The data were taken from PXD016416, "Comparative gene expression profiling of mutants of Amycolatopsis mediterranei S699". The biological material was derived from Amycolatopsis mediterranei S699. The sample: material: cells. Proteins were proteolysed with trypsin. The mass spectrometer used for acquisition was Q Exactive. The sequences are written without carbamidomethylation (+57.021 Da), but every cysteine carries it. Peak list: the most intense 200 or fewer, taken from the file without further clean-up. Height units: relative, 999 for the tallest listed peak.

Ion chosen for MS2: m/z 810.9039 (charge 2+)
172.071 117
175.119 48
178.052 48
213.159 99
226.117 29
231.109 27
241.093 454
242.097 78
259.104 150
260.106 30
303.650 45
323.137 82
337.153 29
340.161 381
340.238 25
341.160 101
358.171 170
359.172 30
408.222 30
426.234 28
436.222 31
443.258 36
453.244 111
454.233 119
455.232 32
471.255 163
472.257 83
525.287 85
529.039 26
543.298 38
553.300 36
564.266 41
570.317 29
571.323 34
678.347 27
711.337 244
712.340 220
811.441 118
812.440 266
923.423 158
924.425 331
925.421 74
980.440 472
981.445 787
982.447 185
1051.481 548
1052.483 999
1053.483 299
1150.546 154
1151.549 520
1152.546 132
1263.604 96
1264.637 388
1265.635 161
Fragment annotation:
172.07,b2+
175.12,y1+
213.16,int. VL
226.12,int. AGP
231.11,a3+
241.09,b3-H2O+
242.10,b3-H2O+ iso1
259.10,b3+
260.11,b3+ iso1
340.16,b4-H2O+
358.17,b4+
359.17,b4+ iso1
443.26,a5+
453.24,b5-H2O+
454.23,b5-NH3+
455.23,b5-NH3+ iso1
471.26,b5+
472.26,b5+ iso1
553.30,b6-NH3+
564.27,y6+
570.32,b6+
711.34,y7+
712.34,y7+ iso1
923.42,y9+
980.44,y10+
1051.48,y11+
1150.55,y12+
1263.60,y13+
Proposed peptide: NGSVLVAGPDFGTGSSR
Estimated confidence: 99%
Other possibilities: none
Molecular formula: C68H109N21O25 | Error: +1.8 ppm | Explained intensity: 46% | Cleavages seen: 10 of 16 | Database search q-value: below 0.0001 | Taxon: Amycolatopsis mediterranei | Observed mass: 1619.793 Da | Stretches of unproven order: N1-G2, P9-D10, G12-S16